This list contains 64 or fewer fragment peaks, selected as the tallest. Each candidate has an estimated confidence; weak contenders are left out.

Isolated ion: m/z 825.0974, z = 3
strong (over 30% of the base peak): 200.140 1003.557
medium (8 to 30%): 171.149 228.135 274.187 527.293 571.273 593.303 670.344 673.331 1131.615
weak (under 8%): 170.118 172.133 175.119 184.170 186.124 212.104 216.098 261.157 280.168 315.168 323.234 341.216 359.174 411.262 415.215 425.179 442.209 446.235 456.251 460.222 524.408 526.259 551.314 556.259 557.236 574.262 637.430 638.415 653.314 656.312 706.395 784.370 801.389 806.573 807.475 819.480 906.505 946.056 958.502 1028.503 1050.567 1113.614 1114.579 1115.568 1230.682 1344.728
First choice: [Carbamidomethyl]-AVLDDVPNFTNVQPSLLFGDVR
Confidence in the match: 75%
Competing matches: none found
Assigned peaks: 175.119 (y1+); 274.187 (y2+); 446.235 (y4+); 593.303 (y5+); 706.395 (y6+); 819.480 (y7+); 906.505 (y8+); 1003.557 (y9+); 1131.615 (y10+); 1230.682 (y11+); 1344.728 (y12+); 228.135 (b2+); 341.216 (b3+); 571.273 (b5+); 670.344 (b6+); 1028.503 (b9+); 1113.614 (y10-H2O+); 200.140 (a2+); 212.104 (internal PN); 216.098 (internal TN); 261.157 (internal LF); 315.168 (internal TNV); 359.174 (internal PNF); 411.262 (internal PSLL); 460.222 (internal PNFT); 574.262 (internal PNFTN); 673.331 (internal PNFTNV)

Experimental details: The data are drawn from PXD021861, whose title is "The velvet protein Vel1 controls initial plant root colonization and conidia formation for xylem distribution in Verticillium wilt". The sample was prepared from Verticillium dahliae JR2. Conditions of this sample: strain: JR2; material: mycelium; medium: potato dextrose medium; time: 72 h growth; extract: GFP-Trap affinity pull-down. Digestion enzyme: trypsin. Note that the instrument was Q Exactive HF. Fragment peaks have been charge-reduced to 1+ wherever their charge could be determined.